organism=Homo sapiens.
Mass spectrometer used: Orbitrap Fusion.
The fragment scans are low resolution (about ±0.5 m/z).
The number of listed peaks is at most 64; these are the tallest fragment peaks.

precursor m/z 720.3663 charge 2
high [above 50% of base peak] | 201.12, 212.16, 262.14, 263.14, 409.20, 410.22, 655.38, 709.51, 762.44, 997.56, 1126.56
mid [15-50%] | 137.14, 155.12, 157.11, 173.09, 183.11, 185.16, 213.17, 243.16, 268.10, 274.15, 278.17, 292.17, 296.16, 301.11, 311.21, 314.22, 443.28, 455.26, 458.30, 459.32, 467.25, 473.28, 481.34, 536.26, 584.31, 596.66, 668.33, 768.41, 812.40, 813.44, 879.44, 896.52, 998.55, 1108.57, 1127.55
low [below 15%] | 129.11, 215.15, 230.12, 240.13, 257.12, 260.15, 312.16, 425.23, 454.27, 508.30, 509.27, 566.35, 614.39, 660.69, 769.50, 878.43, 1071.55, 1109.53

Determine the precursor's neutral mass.
The expression (m/z − 1.00728) × 2 evaluates to 1438.718 Da.

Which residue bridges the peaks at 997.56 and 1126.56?
The two peaks differ by 129.00; this matches glutamate (E), residue mass 129.04.

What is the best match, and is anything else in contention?
EAIETQLAEYHK(+8)
P(correct): 99%
Next best: none

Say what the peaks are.
m/z 155.12: y1
m/z 292.17: y2
m/z 455.26: y3
m/z 584.31: y4
m/z 655.38: y5
m/z 768.41: y6
m/z 896.52: y7
m/z 997.56: y8
m/z 1126.56: y9
m/z 201.12: b2
m/z 314.22: b3
m/z 443.28: b4
m/z 137.14: y1-18
m/z 274.15: y2-18
m/z 878.43: y7-18
m/z 879.44: y7-17
m/z 1108.57: y9-18
m/z 183.11: b2-18
m/z 296.16: b3-18
m/z 425.23: b4-18
m/z 173.09: a2
m/z 769.50: y6+i
m/z 998.55: y8+i
m/z 1127.55: y9+i

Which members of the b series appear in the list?
b2, b3 and b4.

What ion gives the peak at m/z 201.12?
Ion: b2. m/z: 201.12. Corresponds to the first 2 residues (EA), charge 1+.

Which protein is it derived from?
Kinetochore protein NDC80 homolog (NDC80, O14777), residues 406 to 417.

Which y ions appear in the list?
y1, y2, y3, y4, y5, y6, y7, y8 and y9.